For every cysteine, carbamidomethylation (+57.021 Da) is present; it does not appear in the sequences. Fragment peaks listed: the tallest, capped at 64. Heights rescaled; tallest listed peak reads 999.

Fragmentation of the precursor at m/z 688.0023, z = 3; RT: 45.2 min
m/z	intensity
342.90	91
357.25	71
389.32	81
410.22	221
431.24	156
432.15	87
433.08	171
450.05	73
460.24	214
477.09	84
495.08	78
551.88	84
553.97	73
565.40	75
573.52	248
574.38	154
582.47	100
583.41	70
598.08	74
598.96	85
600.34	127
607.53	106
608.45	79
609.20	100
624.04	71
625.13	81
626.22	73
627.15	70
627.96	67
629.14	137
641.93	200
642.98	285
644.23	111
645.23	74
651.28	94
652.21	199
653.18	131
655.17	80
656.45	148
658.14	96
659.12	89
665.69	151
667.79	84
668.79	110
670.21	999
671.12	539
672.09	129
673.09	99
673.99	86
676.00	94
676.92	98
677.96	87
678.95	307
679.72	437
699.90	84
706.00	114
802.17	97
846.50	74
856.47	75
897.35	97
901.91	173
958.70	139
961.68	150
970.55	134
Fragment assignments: 357.25 [a3] | 389.32 [y3] | 460.24 [y4] | 573.52 [y5] | 609.20 [b10²⁺] | 802.17 [b13²⁺] | 846.50 [y7] | 856.47 [b7] | 901.91 [b15²⁺] | 958.70 [b16²⁺] | 961.68 [y8] | 970.55 [b8]
Proposed peptide: [Acetyl]-LDNSRDLNMDCIIAEIK 80%
Measured neutral mass: 2060.985 Da

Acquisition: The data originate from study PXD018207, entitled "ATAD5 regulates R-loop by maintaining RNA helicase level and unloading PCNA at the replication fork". Sampled organism(s): Homo sapiens. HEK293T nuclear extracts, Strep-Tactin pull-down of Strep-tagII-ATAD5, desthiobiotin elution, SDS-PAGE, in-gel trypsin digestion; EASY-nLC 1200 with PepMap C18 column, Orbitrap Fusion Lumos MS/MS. Recorded for this sample: strain: HEK293T; material: nuclear extract; extract: Strep-Tactin pull-down. Protein digestion was performed with trypsin. Instrument: Orbitrap Fusion Lumos, CID. Expect fragment mass errors of up to 0.5 m/z.